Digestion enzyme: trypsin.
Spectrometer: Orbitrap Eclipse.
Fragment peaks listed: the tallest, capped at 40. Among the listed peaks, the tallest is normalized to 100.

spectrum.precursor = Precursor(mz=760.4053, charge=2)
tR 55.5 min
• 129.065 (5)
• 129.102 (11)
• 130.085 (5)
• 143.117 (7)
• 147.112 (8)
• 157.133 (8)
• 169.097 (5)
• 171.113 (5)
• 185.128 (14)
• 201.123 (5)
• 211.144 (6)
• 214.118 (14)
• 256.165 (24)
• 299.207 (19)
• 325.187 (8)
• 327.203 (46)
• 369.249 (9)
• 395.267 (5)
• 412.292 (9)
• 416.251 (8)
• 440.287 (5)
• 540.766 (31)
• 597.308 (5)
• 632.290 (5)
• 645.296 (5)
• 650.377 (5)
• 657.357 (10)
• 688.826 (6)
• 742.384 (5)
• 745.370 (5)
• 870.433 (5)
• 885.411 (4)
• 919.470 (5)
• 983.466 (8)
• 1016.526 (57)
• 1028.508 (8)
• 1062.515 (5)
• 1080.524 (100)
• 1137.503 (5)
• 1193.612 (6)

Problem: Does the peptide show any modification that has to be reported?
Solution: Yes. On the peptide: oxidation on M8.

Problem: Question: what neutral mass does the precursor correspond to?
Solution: 1518.796 Da = 2 × (m/z − 1.00728).

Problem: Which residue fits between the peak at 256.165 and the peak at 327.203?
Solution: The spacing comes out at 71.038. That corresponds to alanine (A), residue mass 71.037.

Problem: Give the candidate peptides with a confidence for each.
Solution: IAAALPGM(ox)ETLSTTK (0.99)

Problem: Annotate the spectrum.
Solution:
- 129.102: y1-H2O
- 130.085: y1-NH3
- 147.112: y1
- 157.133: a2
- 185.128: b2
- 201.123: int LS
- 211.144: int LP
- 214.118: int AAA
- 256.165: b3
- 299.207: a4
- 327.203: b4
- 412.292: a5
- 440.287: b5
- 540.766: y10++
- 597.308: y11++
- 645.296: int PGM(ox)ETL
- 650.377: y6
- 870.433: b9
- 919.470: y9-CH4SO
- 983.466: y9
- 1016.526: y10-CH4SO
- 1062.515: y10-H2O
- 1080.524: y10
- 1193.612: y11

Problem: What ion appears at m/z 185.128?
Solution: The peak at m/z 185.128 comes from b2, that is, the first 2 residues (IA), charge 1+.

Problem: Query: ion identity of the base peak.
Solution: The ion observed at m/z 1080.524 is y10. It represents the last 10 residues (PGMETLSTTK), charge 1+.